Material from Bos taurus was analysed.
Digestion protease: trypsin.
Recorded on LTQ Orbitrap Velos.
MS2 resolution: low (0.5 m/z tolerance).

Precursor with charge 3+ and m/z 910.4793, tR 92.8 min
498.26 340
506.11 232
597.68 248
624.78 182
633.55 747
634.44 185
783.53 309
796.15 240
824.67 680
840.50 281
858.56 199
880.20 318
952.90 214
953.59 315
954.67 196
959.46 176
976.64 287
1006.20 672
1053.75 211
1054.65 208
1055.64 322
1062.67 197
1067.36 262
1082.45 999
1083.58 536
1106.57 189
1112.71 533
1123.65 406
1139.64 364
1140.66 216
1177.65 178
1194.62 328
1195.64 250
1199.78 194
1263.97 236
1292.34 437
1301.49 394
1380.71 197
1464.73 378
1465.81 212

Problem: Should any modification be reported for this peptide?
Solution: Yes. Modification list: propionamide on C21.

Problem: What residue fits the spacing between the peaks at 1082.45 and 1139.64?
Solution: They sit 57.19 apart, and that matches glycine (G) (residue mass 57.02).

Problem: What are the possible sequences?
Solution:
- LIRDVWGIEGPIDAAFTRVNC[Propionamide]QGK [high]

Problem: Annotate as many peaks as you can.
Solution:
ion	m/z
b9	1082.45
y11^2+	633.55
y15^2+	824.67
b18^2+	1006.20
b9 13C	1083.58
b20^2+	1112.71
b23^2+	1292.34
y9	1123.65
b13	1464.73
b10	1139.64
b4	498.26
y10	1194.62
b19^2+	1055.64
b8	953.59
b6	783.53
y8	976.64
b7	840.50
y19^2+	1067.36
y10 13C	1195.64
y14^2+	796.15
b22^2+	1263.97
y4	506.11
b10 13C	1140.66
b13 13C	1465.81
y7-NH3	858.56
y12	1380.71
b8 13C	954.67
b21^2+	1199.78
y9-NH3	1106.57
y10-NH3	1177.65
y8-NH3	959.46